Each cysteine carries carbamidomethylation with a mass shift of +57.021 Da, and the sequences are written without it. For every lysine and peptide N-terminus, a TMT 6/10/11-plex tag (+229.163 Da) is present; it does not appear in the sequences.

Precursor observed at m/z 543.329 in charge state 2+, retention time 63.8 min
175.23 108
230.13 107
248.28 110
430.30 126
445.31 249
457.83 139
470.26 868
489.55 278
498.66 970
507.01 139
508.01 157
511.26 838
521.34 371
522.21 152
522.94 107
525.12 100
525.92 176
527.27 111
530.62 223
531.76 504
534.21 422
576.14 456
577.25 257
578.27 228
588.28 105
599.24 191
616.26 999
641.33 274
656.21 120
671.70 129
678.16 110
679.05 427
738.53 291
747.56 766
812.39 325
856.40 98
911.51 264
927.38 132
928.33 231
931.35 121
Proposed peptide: SLGEPVVR
Estimated confidence: 0.99
Chemical formula: C45[13C]4H85N12[15N]O14
Calculated monoisotopic mass: 1084.6443 Da
Cleavages seen: 5 of 7
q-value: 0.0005
Species: Paratrimastix pyriformis
Measured neutral mass: 1084.643 Da
Residues the ladder does not order: S1-L2, P5-V6
Assignments:
175.23 108 none
230.13 107 none
248.28 110 none
430.30 126 b2
445.31 249 none
457.83 139 none
470.26 868 y4
489.55 278 none
498.66 970 none
507.01 139 none
508.01 157 none
511.26 838 none
521.34 371 none
522.21 152 none
522.94 107 none
525.12 100 none
525.92 176 none
527.27 111 none
530.62 223 none
531.76 504 none
534.21 422 p-H2O²⁺
576.14 456 none
577.25 257 none
578.27 228 none
588.28 105 a4
599.24 191 y5
616.26 999 b4
641.33 274 none
656.21 120 y6
671.70 129 none
678.16 110 none
679.05 427 none
738.53 291 none
747.56 766 none
812.39 325 b6
856.40 98 none
911.51 264 b7
927.38 132 none
928.33 231 none
931.35 121 none

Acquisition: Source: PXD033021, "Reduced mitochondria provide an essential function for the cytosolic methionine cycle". The specimen is from Paratrimastix pyriformis. Sample details: material: cells; tmt channels: differential centrifugation subcellular fractions (LOPIT). Digestion enzyme: trypsin. Peptides were fragmented with CID and the spectra were recorded on Orbitrap Fusion. MS2 resolution: low (0.5 m/z tolerance).